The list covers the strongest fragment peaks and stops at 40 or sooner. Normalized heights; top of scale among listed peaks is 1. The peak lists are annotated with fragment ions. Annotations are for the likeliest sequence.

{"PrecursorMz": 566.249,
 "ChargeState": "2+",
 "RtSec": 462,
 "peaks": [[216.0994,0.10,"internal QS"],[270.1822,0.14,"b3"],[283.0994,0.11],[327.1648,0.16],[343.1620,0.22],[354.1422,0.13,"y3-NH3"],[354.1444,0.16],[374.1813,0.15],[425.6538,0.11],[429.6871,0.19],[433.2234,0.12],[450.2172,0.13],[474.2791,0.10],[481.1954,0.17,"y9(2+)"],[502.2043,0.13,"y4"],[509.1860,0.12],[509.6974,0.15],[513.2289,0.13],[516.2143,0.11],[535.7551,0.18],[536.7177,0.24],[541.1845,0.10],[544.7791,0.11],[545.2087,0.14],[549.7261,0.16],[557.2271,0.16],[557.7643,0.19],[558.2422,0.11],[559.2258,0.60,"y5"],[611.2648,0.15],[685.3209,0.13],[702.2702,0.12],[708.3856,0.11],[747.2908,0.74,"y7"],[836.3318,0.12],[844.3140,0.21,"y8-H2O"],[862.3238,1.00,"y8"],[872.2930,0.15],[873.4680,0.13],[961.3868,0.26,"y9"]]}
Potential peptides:
1) GLVDGMGMQSH | confident
Mods: none
Formula: C45H74N14O16S2
Theoretical neutral mass: 1130.4849 Da
Explained intensity: 45%
Backbone bonds with an ion: 5 of 10
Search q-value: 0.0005
Protein match: Beta-xylanase (Cthe_1838, A3DGI0)
Location: 430-440
Protein's organism: Acetivibrio thermocellus
Specificity: one end was not made by the enzyme
Order not fixed by the main ion series: G1-L2, G5-M6, M8-H11

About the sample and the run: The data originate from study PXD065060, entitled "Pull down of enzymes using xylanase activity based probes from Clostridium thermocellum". Sample source (organism): Acetivibrio thermocellus DSM 2360. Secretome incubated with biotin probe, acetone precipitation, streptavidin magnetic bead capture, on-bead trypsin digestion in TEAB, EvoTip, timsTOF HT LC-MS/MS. Sample conditions: strain: DSM 2360; material: secretome; medium: MTC medium with cellobiose. Proteins were subjected to digestion with trypsin. The instrument used was timsTOF HT.